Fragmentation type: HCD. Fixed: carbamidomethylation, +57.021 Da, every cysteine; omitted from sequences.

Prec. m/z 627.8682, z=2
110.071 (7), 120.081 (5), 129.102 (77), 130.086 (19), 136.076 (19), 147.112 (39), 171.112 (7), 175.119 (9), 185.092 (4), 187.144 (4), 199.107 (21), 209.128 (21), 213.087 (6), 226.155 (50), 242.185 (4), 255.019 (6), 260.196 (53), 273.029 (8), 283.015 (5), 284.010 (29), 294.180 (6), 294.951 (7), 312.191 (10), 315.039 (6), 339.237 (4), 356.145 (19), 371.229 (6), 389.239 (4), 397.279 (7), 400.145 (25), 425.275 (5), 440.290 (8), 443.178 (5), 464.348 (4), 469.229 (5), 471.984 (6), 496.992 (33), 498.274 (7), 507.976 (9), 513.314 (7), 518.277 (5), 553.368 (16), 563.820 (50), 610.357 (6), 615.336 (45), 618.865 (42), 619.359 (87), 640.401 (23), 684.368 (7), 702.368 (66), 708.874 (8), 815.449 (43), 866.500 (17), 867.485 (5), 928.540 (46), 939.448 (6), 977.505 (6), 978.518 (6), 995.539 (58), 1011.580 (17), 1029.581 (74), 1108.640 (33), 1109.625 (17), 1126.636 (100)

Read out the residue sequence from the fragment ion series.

Since the precursor at m/z 627.8682 has charge 2+, its neutral mass is 1253.722 Da.

For the y series, read from the C-terminus and start from water plus a proton (19.018):
y1 147.112: +128.094 = K
y2 260.196: +113.084 = L/I
y3 389.239: +129.043 = E
y4 518.277: +129.038 = E
y5 615.336: +97.059 = P
y6 702.368: +87.032 = S
y7 815.449: +113.081 = L/I
y8 928.540: +113.091 = L/I
y9 1029.581: +101.041 = T
y10 1126.636: +97.055 = P
Step from the final y ion to the whole peptide (MH+): 128.09 = K

The b series goes from the N-terminus, and its starting value is a proton (1.007):
b2 226.155: +225.148 = a gap, perhaps K + P
b4 440.290: +214.135 = a gap, perhaps L/I + T
b5 553.368: +113.078 = L/I
b6 640.401: +87.033 = S
b8 866.500: +226.099 = a gap, perhaps E + P
b9 995.539: +129.039 = E
Taking water and the last b ion from MH+ leaves 241.18 = a gap, perhaps K + L/I

Peptide match KPTLLSPEELK; calc. mass 1253.723 Da. The mass differences alone cannot distinguish L from I.

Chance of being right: 99%
Peak annotations: 129.102 [y1-H2O] | 130.086 [y1-NH3] | 147.112 [y1] | 171.112 [int PT-CO] | 185.092 [int SP] | 199.107 [int PT] | 209.128 [b2-NH3] | 226.155 [b2] | 242.185 [y2-H2O] | 260.196 [y2] | 312.191 [b6-NH3^2] | 356.145 [int PEE] | 371.229 [y3-H2O] | 389.239 [y3] | 425.275 [int PTLL] | 440.290 [b4] | 443.178 [int SPEE] | 469.229 [int PEEL] | 498.274 [b9^2] | 518.277 [y4] | 553.368 [b5] | 563.820 [y10^2] | 615.336 [y5] | 618.865 [precursor-H2O^2] | 619.359 [precursor-NH3^2] | 640.401 [b6] | 702.368 [y6] | 815.449 [y7] | 866.500 [b8] | 928.540 [y8] | 978.518 [b9-NH3] | 995.539 [b9] | 1011.580 [y9-H2O] | 1029.581 [y9] | 1126.636 [y10]